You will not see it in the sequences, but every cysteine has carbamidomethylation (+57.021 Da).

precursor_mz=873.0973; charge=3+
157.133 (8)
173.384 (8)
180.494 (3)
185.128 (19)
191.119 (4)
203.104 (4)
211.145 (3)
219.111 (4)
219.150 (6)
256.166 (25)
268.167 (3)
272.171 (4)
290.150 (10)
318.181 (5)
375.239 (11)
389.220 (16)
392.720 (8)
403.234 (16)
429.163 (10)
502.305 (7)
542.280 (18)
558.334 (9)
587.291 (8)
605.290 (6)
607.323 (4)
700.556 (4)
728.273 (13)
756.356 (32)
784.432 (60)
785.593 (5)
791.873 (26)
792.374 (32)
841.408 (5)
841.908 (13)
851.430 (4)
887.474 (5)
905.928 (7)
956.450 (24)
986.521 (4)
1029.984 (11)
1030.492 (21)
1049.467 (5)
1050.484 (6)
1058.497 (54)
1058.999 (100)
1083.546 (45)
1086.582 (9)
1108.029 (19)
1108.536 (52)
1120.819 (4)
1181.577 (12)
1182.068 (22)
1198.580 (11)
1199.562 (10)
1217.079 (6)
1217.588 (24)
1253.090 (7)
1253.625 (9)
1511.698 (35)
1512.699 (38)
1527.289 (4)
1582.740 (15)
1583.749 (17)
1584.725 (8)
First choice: IAAFVGFTEVAPTDDPSDPEGTKPR
ID confidence: 0.99
Mods: none; Elemental formula: C116H177N29O40; Error: -0.3 ppm; Explained intensity: 77%; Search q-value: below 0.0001; Protein's organism: Ferrimicrobium acidiphilum; Observed mass: 2616.270 Da; Cleavage: one end was not made by the enzyme
Explained peaks: 157.133 = a_2, 185.128 = b_2, 191.119 = AF-CO internal, 219.111 = AF internal, 256.166 = b_3, 268.167 = VAP internal, 272.171 = y_2, 290.150 = AAF internal, 318.181 = AFV internal, 375.239 = a_4, 389.220 = AAFV internal, 392.720 = y_7++, 403.234 = b_4, 429.163 = PTDD internal, 502.305 = b_5, 542.280 = y_10++, 558.334 = y_5, 756.356 = y_14++, 784.432 = y_7, 791.873 = y_15++, 792.374 = y_15++ 13C, 841.408 = y_16++, 905.928 = y_17++, 956.450 = y_18++, 1029.984 = y_19++, 1030.492 = y_19++ 13C, 1058.497 = y_20++, 1058.999 = y_20++ 13C, 1083.546 = y_10, 1108.029 = y_21++, 1181.577 = y_22++, 1182.068 = y_22++ 13C, 1198.580 = y_11, 1217.079 = y_23++, 1511.698 = y_14, 1512.699 = y_14 13C, 1582.740 = y_15, 1583.749 = y_15 13C

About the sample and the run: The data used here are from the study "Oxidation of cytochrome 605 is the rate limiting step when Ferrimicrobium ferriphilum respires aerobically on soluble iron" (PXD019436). The sample was obtained from Ferrimicrobium acidiphilum DSM 19497. Experimental condition: strain: DSM 19497; material: cells. Digestion of the proteins employed trypsin. Measured on Orbitrap Fusion (HCD).